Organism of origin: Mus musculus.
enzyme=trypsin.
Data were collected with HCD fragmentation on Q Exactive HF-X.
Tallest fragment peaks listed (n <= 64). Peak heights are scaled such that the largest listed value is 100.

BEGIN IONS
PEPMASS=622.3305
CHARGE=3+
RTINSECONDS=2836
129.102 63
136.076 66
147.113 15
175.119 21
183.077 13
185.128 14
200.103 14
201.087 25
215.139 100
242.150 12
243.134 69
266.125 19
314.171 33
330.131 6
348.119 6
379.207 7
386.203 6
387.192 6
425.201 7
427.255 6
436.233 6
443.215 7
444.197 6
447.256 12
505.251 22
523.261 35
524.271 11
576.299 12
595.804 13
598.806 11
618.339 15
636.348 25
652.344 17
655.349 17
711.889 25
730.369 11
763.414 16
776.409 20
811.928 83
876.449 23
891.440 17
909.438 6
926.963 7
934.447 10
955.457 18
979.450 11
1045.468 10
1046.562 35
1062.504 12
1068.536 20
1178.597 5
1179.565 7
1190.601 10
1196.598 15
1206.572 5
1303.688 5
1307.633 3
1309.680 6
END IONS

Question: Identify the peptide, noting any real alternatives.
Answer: LEAELLQIEERHQEK [almost certain]

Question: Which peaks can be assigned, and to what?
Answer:
- y1-H2O, 129.10
- y1, 147.11
- EA-H2O internal, 183.08
- EA internal, 201.09
- a2, 215.14
- LQ internal, 242.15
- b2, 243.13
- b3, 314.17
- EAE internal, 330.13
- y3-H2O, 386.20
- y3-NH3, 387.19
- b4-H2O, 425.20
- AELL internal, 427.26
- b4, 443.22
- y4-H2O, 523.26
- y9++, 598.81
- y10++, 655.35
- y11++, 711.89
- y12++, 776.41
- y13++, 811.93
- y14++, 876.45
- y7, 955.46
- y8, 1068.54
- y9-H2O, 1178.60
- y9-NH3, 1179.57
- y9, 1196.60
- y10, 1309.68
Likely co-fragmented peptide: HQLGSLADSYILKQETQEGKDK (4+, m/z 622.82): b2 266.13, b3 379.21, b4 436.23, y4 447.26, y5 576.30, b6 636.35, b9 909.44, y8 934.45, y9 1062.50, y10 1190.60, y11 1303.69